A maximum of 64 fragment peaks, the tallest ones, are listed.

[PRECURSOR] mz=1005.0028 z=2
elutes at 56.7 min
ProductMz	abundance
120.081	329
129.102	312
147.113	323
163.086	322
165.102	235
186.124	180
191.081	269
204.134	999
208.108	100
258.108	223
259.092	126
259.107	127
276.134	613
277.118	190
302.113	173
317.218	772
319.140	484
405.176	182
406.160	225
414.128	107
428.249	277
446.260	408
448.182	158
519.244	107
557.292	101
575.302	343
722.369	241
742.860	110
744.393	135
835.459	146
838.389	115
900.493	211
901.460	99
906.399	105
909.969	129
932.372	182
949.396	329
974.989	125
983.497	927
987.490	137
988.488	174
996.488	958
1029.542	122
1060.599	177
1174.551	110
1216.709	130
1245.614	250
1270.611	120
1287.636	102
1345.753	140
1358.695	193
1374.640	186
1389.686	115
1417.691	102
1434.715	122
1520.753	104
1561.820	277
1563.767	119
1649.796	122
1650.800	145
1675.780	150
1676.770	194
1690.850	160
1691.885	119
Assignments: 120.081 F immonium, 129.102 y1-H2O, 147.113 y1, 163.086 a1, 186.124 y2-H2O, 191.081 b1, 204.134 y2, 258.108 int QE, 259.092 int EE, 259.107 int FE-H2O, 277.118 int FE, 302.113 b2-NH3, 317.218 y3, 319.140 b2, 406.160 int FEE, 428.249 y4-H2O, 446.260 y4, 448.182 b3, 519.244 int LFEE, 557.292 y5-H2O, 575.302 y5, 722.369 y6, 744.393 int PKLFEE, 835.459 y7, 838.389 b13-NH3++, 901.460 y15-NH3++, 909.969 y15++, 932.372 b7-NH3, 949.396 b7, 996.488 p-NH3++, 1060.599 y9, 1174.551 b9, 1216.709 y10, 1270.611 b10-NH3, 1287.636 b10, 1345.753 y11, 1417.691 b11-NH3, 1434.715 b11, 1561.820 y13, 1563.767 b12, 1675.780 b13-NH3, 1676.770 b13-NH3 13C, 1690.850 y14
Assignment: [+43.0058]-FQESEERPKLFEELGK
Estimated confidence: 99%
Mods: carbamylation on the N-terminus
Molecular formula: C89H137N23O30
Error: +0.4 ppm
Share of listed intensity explained: 71%
Bond coverage: 13 of 15
From protein: Heat shock 70 kDa protein 4 (HSPA4, P34932)
Residues whose order the peaks leave open: S4-E5, P8-K9

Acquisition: Material from Homo sapiens was analysed. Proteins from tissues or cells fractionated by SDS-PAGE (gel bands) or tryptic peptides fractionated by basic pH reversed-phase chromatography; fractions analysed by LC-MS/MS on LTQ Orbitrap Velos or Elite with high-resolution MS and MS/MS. The sample: clinical group: histologically normal; time: fetal; material: ovary; extract: basic reversed-phase peptide fractionation; method: basic reversed-phase fractionation, LTQ Orbitrap Elite; fraction: 10. Proteolysis was carried out with trypsin. These are HCD spectra.